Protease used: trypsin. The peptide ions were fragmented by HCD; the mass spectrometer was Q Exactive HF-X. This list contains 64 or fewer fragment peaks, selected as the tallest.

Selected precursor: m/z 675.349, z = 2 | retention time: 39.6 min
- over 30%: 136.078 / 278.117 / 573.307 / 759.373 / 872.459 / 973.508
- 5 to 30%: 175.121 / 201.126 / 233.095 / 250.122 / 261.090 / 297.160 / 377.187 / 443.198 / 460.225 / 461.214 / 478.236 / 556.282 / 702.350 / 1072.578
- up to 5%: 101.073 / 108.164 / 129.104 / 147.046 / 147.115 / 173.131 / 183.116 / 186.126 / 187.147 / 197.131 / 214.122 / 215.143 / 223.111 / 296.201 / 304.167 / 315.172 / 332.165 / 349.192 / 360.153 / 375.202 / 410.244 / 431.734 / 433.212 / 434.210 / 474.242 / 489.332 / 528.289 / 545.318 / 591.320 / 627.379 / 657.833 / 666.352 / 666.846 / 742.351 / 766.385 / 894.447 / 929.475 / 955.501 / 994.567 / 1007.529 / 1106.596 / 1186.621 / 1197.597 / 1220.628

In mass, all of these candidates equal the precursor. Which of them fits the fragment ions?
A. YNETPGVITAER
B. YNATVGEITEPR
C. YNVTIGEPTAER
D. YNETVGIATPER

Answer: C (YNVTIGEPTAER).

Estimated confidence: 99%
Assigned peaks:
mz,ion
136.078,imm Y
173.131,internal-VT-CO
175.121,y1
183.116,internal-VT-H2O
186.126,internal-NV-CO
187.147,internal-TI-CO
197.131,internal-TI-H2O
201.126,internal-VT
214.122,internal-NV
215.143,internal-TI
250.122,a2
261.090,b2-NH3
278.117,b2
297.160,internal-NVT-H2O
304.167,y2
315.172,internal-NVT
349.192,a3
375.202,y3
377.187,b3
460.225,b4-H2O
461.214,b4-NH3
478.236,b4
556.282,y5-NH3
573.307,y5
591.320,b5
702.350,y6
742.351,y7-NH3
759.373,y7
872.459,y8
955.501,y9-H2O
973.508,y9
1072.578,y10
1186.621,y11
Likely also present: KNVLQYDDVVR, 2+, precursor 674.87. Ions: y6 766.385, y7 894.447, y8 1007.529, y9 1106.596